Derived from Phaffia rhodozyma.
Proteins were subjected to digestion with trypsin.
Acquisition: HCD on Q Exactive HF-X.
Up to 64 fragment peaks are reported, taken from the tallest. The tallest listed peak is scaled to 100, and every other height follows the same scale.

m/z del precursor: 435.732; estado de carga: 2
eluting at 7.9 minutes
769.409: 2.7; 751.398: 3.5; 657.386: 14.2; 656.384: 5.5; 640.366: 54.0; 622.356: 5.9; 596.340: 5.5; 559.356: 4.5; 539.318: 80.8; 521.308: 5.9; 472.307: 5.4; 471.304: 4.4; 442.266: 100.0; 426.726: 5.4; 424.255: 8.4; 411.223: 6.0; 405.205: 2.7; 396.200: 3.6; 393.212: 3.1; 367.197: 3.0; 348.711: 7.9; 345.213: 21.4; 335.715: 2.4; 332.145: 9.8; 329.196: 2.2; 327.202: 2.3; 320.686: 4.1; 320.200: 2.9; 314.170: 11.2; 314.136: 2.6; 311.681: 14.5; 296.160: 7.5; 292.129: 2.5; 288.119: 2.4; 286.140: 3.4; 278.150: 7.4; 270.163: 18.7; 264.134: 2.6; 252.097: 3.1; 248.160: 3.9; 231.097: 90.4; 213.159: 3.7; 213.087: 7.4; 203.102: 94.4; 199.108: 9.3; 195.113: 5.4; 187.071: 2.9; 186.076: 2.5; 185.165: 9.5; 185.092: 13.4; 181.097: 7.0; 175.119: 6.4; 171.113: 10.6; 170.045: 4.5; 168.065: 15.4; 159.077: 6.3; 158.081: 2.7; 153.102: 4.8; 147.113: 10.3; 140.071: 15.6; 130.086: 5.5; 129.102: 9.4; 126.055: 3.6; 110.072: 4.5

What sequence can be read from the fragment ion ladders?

Precursor record: m/z 435.732 | charge 2+ | neutral mass 869.449 Da.

Stepping through the y ions from the C-terminus, beginning from water plus a proton (19.018):
y1 147.113: +128.095 = K
y2 248.160: +101.047 = T
y3 345.213: +97.053 = P
y4 442.266: +97.053 = P
y5 539.318: +97.052 = P
y6 640.366: +101.048 = T
y7 769.409: +129.043 = E
From: last y ion; to: whole peptide (MH+); difference: 101.05 = T

From a start of one proton (1.007), the b ions read from the N-terminal end:
b2 231.097: +230.090 = a gap that fits E + T, or M + V (order open)
b3 332.145: +101.048 = T

Peptide match TETPPPTK; calc. mass 869.449 Da.

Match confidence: 0.99
Annotated peaks:
442.266,y4+
203.102,a2+
231.097,b2+
539.318,y5+
640.366,y6+
345.213,y3+
270.163,y5++
311.681,y6-H2O++
171.113,int. TP-CO
147.113,y1+
332.145,b3+
129.102,y1-H2O+
199.108,int. TP
424.255,y4-H2O+
296.160,int. TPP
278.150,int. TPP-H2O
213.087,b2-H2O+
181.097,int. TP-H2O
521.308,y5-H2O+
622.356,y6-H2O+
130.086,y1-NH3+
426.726,precursor-H2O++
195.113,int. PP
320.686,y6++
248.160,y2+
751.398,y7-H2O+
393.212,int. TPPP
769.409,y7+
314.136,b3-H2O+
327.202,y3-H2O+